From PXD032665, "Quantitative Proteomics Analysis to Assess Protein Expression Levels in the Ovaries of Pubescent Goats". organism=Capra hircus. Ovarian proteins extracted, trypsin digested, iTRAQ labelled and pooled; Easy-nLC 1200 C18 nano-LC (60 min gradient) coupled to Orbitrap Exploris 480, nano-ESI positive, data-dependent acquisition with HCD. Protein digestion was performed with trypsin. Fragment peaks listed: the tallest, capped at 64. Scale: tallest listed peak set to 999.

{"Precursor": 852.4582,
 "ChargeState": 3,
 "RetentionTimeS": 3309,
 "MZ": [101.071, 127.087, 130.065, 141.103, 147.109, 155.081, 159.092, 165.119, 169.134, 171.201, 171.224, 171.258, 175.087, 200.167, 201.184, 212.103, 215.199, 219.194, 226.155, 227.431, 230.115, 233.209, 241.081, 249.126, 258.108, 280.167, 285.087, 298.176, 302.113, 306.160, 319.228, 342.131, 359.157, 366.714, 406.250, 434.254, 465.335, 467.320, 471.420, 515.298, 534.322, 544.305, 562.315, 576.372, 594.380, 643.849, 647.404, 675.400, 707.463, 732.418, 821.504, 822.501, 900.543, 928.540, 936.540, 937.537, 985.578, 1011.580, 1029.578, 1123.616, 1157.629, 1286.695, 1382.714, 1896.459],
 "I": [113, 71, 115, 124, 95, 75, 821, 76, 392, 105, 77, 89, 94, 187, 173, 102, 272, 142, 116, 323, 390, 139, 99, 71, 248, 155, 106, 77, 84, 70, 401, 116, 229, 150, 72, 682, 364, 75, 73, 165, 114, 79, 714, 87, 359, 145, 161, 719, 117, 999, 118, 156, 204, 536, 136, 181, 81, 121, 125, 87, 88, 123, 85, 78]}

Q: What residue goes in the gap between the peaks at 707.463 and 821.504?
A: Gap: 114.041 | Match: asparagine (N) | Residue mass: 114.043

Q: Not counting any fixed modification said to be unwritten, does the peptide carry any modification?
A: Yes. Mods: an iTRAQ 8-plex tag on the N-terminus, methylation on E15 and an iTRAQ 8-plex tag on K16.

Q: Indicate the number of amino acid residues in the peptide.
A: 16 residues in total.

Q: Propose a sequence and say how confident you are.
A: (itraq8)-EQLGPVTQEFWDNLE(me)K(itraq8)
Chance of being right: 90%

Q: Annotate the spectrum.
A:
m/z 101.071: immonium Q
m/z 127.087: GP-CO internal
m/z 155.081: GP internal
m/z 159.092: immonium W
m/z 212.103: TQ-H2O internal
m/z 230.115: TQ internal
m/z 258.108: QE internal
m/z 280.167: PVT-H2O internal
m/z 298.176: PVT internal
m/z 302.113: WD internal
m/z 359.157: TQE internal
m/z 434.254: b1
m/z 534.322: a2
m/z 544.305: b2-H2O
m/z 562.315: b2
m/z 576.372: y2-H2O
m/z 594.380: y2
m/z 647.404: a3
m/z 675.400: b3
m/z 707.463: y3
m/z 732.418: b4
m/z 821.504: y4
m/z 900.543: a6
m/z 928.540: b6
m/z 936.540: y5
m/z 1011.580: b7-H2O
m/z 1029.578: b7
m/z 1157.629: b8
m/z 1286.695: b9

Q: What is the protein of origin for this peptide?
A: Apolipoprotein A-I (APOA1, P15497, Bos taurus), residues 85 to 100 (other genes whose proteins hold it: 5).

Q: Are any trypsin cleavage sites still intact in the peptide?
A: No missed sites.

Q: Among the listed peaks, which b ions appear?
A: b1, b2, b3, b4, b6, b7, b8 and b9.

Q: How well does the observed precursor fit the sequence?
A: That is an error of 0.0 ppm, since the calculated m/z is 852.4582.